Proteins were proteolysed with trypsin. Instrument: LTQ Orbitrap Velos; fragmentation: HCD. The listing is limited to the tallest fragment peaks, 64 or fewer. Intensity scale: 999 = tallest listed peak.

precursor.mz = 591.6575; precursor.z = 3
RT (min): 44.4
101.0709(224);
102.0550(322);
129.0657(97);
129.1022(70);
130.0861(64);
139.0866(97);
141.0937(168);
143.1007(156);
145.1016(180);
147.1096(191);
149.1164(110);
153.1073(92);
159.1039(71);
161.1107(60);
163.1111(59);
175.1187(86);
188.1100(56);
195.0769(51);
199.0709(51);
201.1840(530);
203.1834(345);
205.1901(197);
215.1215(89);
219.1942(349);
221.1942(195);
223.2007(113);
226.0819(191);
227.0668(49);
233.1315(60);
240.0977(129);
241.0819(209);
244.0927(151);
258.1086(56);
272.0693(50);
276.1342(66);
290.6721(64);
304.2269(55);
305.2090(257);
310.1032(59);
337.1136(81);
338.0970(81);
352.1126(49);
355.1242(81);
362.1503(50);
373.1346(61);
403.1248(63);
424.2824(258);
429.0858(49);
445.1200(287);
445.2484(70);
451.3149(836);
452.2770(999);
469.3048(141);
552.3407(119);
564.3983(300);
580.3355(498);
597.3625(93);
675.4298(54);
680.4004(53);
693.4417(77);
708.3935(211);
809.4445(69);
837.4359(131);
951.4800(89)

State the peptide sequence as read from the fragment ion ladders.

The neutral mass calculated from the precursor m/z 591.6575 and charge 3+ is 1771.951 Da.

y ladder as read from the C-terminus, with water plus a proton (19.018) as the base:
y1 451.3149: +432.2971 = K(+304.21)
y2 564.3983: +113.0834 = L/I
y3 693.4417: +129.0434 = E
From the last y ion to the intact peptide (MH+): 1079.52 = an unread stretch

Beginning at a proton (1.007), read the b ions from the N-terminus:
b1 452.2770: +451.2697 = F with the terminal +304.21
b2 580.3355: +128.0585 = Q
b3 708.3935: +128.0580 = Q
b4 837.4359: +129.0424 = E
b5 951.4800: +114.0441 = N

From b 951.4800, y 693.4417 and the neutral mass: 129.04 = E

The matching sequence is [iTRAQ8plex]-FQQENEELK[iTRAQ8plex], which has a calculated mass of 1771.957 Da. Note that the steps do not separate L from I.

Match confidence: 99%
Assigned peaks: [(451.3149, "y1"), (564.3983, "y2"), (693.4417, "y3"), (452.2770, "b1"), (580.3355, "b2"), (708.3935, "b3"), (837.4359, "b4"), (951.4800, "b5"), (675.4298, "y3-H2O"), (424.2824, "a1"), (552.3407, "a2"), (680.4004, "a3"), (809.4445, "a4"), (355.1242, "internal ENE-H2O"), (373.1346, "internal ENE"), (101.0709, "immonium Q"), (102.0550, "immonium E"), (305.2090, "cleaved tag")]